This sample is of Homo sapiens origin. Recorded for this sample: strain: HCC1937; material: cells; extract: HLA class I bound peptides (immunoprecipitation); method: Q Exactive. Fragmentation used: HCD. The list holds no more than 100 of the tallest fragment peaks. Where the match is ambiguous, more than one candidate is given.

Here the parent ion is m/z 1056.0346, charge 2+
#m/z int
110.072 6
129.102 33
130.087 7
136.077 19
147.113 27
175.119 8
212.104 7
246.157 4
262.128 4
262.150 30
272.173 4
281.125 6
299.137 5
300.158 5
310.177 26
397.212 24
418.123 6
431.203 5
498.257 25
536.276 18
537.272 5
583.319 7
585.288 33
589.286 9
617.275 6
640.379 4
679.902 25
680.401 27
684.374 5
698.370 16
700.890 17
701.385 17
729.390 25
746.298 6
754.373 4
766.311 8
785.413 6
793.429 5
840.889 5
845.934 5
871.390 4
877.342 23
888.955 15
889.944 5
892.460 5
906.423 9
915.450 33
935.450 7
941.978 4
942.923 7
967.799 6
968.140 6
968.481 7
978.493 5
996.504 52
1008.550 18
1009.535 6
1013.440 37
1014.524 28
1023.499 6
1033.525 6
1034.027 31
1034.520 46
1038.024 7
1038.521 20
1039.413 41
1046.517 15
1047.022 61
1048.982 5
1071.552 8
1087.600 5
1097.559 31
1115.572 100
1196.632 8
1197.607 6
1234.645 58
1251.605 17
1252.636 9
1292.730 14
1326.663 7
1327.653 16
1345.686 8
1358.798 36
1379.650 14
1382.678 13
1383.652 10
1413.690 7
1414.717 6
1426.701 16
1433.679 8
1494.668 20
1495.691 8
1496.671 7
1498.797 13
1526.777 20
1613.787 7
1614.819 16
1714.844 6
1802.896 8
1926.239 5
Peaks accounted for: 1115.572 [b10], 1047.022 [precursor-H2O(2+)], 996.504 [y9], 915.450 [b8], 129.102 [y1-H2O], 585.288 [y5], 1097.559 [y10], 1014.524 [b9], 147.113 [y1], 310.177 [y2], 729.390 [b6], 498.257 [y4], 397.212 [y3], 1526.777 [b14], 1494.668 [y14-NH3], 136.077 [Imm-Y], 698.370 [y6], 1382.678 [y13], 1498.797 [a14], 1196.632 [y11], 583.319 [b5-NH3], 1326.663 [b12], 212.104 [b2-H2O], 1413.690 [b13], 1613.787 [b15], 130.087 [y1-NH3], 1714.844 [b16], 785.413 [y7], 281.125 [internal-PNS-H2O], 299.137 [internal-PNS], 978.493 [y9-H2O], 892.460 [b17-H2O(2+)], 300.158 [internal-LEG]
Peptide matches:
  TQTRLEGEVTPNSLSTSYK	0.99
Mods: none
Elemental formula: C89H147N25O34
Error: +0.2 ppm
Explained intensity: 45%
Backbone bonds with an ion: 11 of 18
Protein match: Ankyrin repeat and KH domain-containing protein 1 (ANKHD1, Q8IWZ3)
Protein positions: 1644-1662
Protein's organism: Homo sapiens
Measured neutral mass: 2110.055 Da
Order taken from the database: T1-E6, G7-E8, P11-N12